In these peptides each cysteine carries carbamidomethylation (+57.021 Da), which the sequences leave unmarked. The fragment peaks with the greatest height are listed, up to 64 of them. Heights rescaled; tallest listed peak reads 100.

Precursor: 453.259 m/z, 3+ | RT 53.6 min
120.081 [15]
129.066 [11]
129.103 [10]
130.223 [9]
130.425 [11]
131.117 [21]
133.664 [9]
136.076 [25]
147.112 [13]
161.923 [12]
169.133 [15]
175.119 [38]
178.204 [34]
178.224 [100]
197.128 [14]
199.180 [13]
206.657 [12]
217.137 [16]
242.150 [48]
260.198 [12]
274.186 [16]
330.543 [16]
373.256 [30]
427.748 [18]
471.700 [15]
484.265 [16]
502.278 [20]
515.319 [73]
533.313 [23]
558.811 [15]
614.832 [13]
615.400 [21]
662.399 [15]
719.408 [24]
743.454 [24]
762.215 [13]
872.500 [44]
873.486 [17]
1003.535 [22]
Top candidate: LQLMEQK(gg)VVR (99%)
Modifications: a diglycine remnant of ubiquitin on K7
Theoretical neutral mass: 1356.7548 Da
Explained intensity: 34%
Backbone bonds with an ion: 8 of 9
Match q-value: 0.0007
Protein match: Phosphatidylinositol 4-phosphate 3-kinase C2 domain-containing subunit beta (PIK3C2B, O00750)
Location: 459-468
Taxon: Homo sapiens
Precursor neutral mass: 1356.755 Da
Residues whose order the peaks leave open: L1-Q2
Ion assignments: y1 (175.119), y2 (274.186), y3 (373.256), y4 (615.400), y5 (743.454), y6 (872.500), y7 (1003.535), y7(2+) (502.278), y8(2+) (558.811), b2 (242.150), y6-H2O(2+) (427.748)

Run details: This sample is of Homo sapiens origin. Conditions of this sample: strain: HEK293T; material: cells; extract: K-ε-GG ubiquitin remnant peptide enrichment. Peptides were produced with trypsin as the protease. Note that the data were acquired on Orbitrap Fusion Lumos with HCD fragmentation.